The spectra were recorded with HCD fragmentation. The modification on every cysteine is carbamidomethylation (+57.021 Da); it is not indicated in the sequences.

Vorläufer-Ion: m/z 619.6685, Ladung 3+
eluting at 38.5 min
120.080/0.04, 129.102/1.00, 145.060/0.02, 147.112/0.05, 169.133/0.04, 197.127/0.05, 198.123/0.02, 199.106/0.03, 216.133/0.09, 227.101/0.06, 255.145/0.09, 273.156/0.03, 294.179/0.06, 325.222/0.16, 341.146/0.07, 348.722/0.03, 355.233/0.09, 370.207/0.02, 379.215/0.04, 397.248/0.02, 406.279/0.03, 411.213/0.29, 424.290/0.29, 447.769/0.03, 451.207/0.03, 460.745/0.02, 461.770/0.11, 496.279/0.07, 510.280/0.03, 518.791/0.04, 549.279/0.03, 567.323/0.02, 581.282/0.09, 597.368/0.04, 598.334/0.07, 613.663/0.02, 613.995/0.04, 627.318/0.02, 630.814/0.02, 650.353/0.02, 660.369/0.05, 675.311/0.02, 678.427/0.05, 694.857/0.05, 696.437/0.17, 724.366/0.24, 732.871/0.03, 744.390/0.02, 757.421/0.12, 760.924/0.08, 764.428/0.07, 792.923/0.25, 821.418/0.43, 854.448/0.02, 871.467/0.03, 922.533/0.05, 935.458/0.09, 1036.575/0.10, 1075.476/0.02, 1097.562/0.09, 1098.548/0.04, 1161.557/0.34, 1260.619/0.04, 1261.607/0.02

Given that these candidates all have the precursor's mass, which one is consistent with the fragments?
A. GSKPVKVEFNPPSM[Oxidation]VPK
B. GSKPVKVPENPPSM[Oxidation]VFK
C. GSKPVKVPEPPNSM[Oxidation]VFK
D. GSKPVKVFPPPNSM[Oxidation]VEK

B.

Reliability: firm
Assignments:
ion	m/z
y1-H2O	129.102
y7	821.418
y10	1161.557
y7 2+	411.213
int. PVKV	424.290
y14 2+	792.923
y6	724.366
b7	696.437
int. KPV	325.222
y7-CH4SO	757.421
b9 2+	461.770
b10	1036.575
b3-H2O	255.145
y8	935.458
y10 2+	581.282
int. SK	216.133
y10-CH4SO	1097.562
y14-CH4SO 2+	760.924
p-CH4SO 3+	598.334
int. PEN	341.146
y2	294.179
int. PE	227.101
y1	147.112
b7-H2O	678.427
y6-CH4SO	660.369
y3 2+	197.127
y12 2+	694.857
b9	922.533
b10 2+	518.791
b6	597.368
p-NH3 3+	613.995
y7-CH4SO 2+	379.215
imm(F)	120.080
y11	1260.619
b10-NH3 2+	510.280
b14 2+	732.871
int. PE-CO	199.106
b7 2+	348.722
b3	273.156
y8-CH4SO	871.467
y10-CH4SO 2+	549.279
b13-H2O 2+	650.353
y11 2+	630.814
y5	627.318
b4	370.207
p-H2O 3+	613.663
b2	145.060
int. PPSM[Oxidation]VF	675.311
int. SK-H2O	198.123
b8 2+	397.248
y13 2+	744.390